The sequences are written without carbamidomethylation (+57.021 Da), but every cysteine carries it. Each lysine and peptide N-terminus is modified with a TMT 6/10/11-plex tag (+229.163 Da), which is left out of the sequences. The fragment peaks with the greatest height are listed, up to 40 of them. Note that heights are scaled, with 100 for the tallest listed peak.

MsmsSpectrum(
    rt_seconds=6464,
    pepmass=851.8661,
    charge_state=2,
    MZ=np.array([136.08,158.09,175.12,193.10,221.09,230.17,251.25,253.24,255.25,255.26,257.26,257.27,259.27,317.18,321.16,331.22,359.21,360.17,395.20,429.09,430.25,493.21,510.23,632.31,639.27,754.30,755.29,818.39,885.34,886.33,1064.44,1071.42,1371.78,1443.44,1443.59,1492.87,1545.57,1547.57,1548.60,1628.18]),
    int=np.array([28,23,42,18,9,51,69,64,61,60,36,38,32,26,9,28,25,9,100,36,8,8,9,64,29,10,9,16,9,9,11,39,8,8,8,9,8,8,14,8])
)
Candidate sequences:
1. EASDWMDEDGYR 0.99
Modifications: only the fixed ones | Calculated mass: 1701.7144 Da | Precursor mass error: +1.9 ppm | Cleavages seen: 9 of 11 | Source protein: Hypoxia up-regulated protein 1 (A0A3Q2FCG5) | Location: 717-728 | Protein's organism: Cyprinodon variegatus | Measured neutral mass: 1701.718 Da | Residues whose order the peaks leave open: S3-D4, G10-Y11
Peak identities:
- y3+, 395.20
- b4+, 632.31
- tag ion, 230.17
- y1+, 175.12
- y8+, 1071.42
- y5+, 639.27
- a1+, 331.22
- immonium Y, 136.08
- b1+, 359.21
- y1-NH3+, 158.09
- GY-CO internal, 193.10
- b5+, 818.39
- y6+, 754.30
- y2-NH3+, 321.16
- y7+, 885.34
- y4+, 510.23
- GY internal, 221.09
- b2+, 430.25
- y4-NH3+, 493.21

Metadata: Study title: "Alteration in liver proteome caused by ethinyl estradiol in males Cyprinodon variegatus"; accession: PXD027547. The sample derives from Cyprinodon variegatus. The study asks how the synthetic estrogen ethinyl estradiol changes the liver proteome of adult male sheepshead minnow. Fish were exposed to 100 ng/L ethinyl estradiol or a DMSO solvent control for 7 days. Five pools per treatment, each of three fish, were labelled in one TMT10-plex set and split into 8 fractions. Protease used: trypsin. The measurements were made on LTQ Orbitrap Elite.